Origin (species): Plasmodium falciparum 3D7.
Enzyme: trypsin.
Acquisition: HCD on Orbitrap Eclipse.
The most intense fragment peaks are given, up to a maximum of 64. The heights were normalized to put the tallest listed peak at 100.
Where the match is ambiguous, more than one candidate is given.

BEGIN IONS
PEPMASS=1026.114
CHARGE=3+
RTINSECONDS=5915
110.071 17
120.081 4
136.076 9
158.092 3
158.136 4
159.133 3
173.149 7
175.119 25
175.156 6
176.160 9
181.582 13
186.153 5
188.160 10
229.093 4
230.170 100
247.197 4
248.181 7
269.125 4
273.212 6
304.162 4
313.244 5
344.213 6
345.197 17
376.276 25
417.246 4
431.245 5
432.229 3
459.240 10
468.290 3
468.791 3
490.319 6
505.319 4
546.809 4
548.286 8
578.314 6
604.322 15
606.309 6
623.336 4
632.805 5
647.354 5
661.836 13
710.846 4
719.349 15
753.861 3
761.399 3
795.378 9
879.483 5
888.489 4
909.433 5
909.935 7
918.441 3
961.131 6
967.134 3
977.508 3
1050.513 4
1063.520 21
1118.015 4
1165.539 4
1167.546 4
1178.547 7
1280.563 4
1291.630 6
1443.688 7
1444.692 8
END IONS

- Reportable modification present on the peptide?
  Yes, it carries a TMT 6/10/11-plex tag on the N-terminus, a TMT 6/10/11-plex tag on K4, phosphorylation on S9 and phosphorylation on T10.

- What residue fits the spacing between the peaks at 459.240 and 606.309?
  The step is 147.069; phenylalanine (F) has residue mass 147.068 and matches it.

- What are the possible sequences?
  [TMT6plex]-DNFK[TMT6plex]EDDDS[Phospho]T[Phospho]LDTSNNVMLER [0.99]

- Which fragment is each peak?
  120.08,immonium F
158.09,y1-NH3
175.12,y1
230.17,tag ion
304.16,y2
345.20,b1
417.25,y3
431.25,a2
459.24,b2
546.81,b5²⁺
548.29,y4
578.31,a3
604.32,b6²⁺
606.31,b3
647.35,y5
661.84,b7²⁺
719.35,b8²⁺
753.86,b9-H3PO4²⁺
761.40,y6
1063.52,y9
1178.55,y10
1291.63,y11

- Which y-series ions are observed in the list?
  y1, y2, y3, y4, y5, y6, y9, y10 and y11.

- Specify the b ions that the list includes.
  b1, b2, b3, b5, b6, b7 and b8.